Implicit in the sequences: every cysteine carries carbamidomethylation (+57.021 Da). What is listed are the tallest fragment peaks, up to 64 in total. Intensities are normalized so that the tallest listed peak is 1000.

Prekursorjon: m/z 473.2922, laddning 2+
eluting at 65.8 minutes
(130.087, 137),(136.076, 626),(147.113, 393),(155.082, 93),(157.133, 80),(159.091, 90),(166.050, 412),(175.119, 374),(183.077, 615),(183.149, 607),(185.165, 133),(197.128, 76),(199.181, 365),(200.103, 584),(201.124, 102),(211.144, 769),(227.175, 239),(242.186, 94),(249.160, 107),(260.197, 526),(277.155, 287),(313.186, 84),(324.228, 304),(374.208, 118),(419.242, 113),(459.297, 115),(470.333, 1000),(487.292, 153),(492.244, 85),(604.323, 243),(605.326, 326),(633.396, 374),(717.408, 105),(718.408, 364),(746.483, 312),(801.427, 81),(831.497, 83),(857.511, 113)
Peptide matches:
#1 AQLYPIIK | 99%
Formula: C46H76N10O11
Calculated mass: 944.5695 Da
Mass error: +0.4 ppm
Explained intensity: 73%
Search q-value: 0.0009
Source protein: allantoinase (KK1_017493, A0A151T7B2)
Location: 30-37
Protein's organism: Cajanus cajan
Measured neutral mass: 944.570 Da
Peak labels:
m/z 130.087: y1-17
m/z 136.076: immonium Y
m/z 147.113: y1
m/z 183.077: b2-17
m/z 183.149: internal PI-28
m/z 199.181: internal II-28
m/z 200.103: b2
m/z 211.144: internal PI
m/z 227.175: internal II
m/z 242.186: y2-18
m/z 249.160: internal LY-28
m/z 260.197: y2
m/z 277.155: internal LY
m/z 313.186: b3
m/z 324.228: internal PII
m/z 374.208: internal LYP
m/z 470.333: y4
m/z 487.292: internal LYPI
m/z 633.396: y5
m/z 746.483: y6
m/z 857.511: y7-17

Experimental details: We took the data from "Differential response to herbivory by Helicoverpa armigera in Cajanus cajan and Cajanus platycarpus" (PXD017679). Taxonomy: Cajanus cajan. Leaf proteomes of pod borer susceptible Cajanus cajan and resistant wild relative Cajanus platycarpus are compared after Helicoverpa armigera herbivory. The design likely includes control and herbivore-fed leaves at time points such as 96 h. Sample conditions: material: leaf. Enzymatic digestion was performed using trypsin. Mass spectrometer used: Q Exactive HF.